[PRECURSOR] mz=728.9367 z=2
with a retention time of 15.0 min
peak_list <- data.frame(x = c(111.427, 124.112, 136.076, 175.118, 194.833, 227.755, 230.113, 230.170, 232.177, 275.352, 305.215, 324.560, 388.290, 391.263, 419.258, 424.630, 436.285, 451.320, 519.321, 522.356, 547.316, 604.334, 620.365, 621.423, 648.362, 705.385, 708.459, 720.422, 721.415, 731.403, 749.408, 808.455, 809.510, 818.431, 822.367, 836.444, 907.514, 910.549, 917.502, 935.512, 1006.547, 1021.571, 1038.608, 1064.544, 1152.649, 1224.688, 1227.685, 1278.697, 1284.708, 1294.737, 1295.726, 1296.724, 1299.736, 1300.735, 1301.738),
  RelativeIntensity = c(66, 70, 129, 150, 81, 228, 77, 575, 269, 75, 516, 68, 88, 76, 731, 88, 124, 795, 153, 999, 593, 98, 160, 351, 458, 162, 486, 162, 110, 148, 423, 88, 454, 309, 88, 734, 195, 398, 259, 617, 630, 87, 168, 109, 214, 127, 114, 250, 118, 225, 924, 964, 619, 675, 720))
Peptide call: [TMTpro]-NQTTSVAK[TMTpro] [0.99]
Chemical formula: C50[13C]14H111N13[15N]4O20 | Monoisotopic mass: 1455.8542 Da | Backbone bonds with an ion: 7 of 7 | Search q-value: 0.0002 | Protein match: Nucleoporin p54 (NUP54, Q7Z3B4) | Protein's organism: Homo sapiens
Assignments: 522.356: y(2)+ | 451.320: y(1)+ | 836.444: b(5)+ | 419.258: b(1)+ | 1006.547: b(7)+ | 935.512: b(6)+ | 547.316: b(2)+ | 305.215: intact tag | 708.459: y(4)+ | 648.362: b(3)+ | 809.510: y(5)+ | 749.408: b(4)+ | 910.549: y(6)+ | 621.423: y(3)+ | 818.431: b(5)-H2O+ | 917.502: b(6)-H2O+ | 907.514: a(6)+ | 1038.608: y(7)+ | 720.422: p-NH3++ | 620.365: a(3)+ | 519.321: a(2)+ | 731.403: b(4)-H2O+ | 721.415: a(4)+ | 1021.571: y(7)-NH3+ | 230.113: int. QT | 391.263: a(1)+

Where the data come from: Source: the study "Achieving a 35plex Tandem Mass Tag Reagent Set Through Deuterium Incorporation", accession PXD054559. organism=Homo sapiens. The sample: material: cells. Cleaved with trypsin. The fragments were produced by HCD.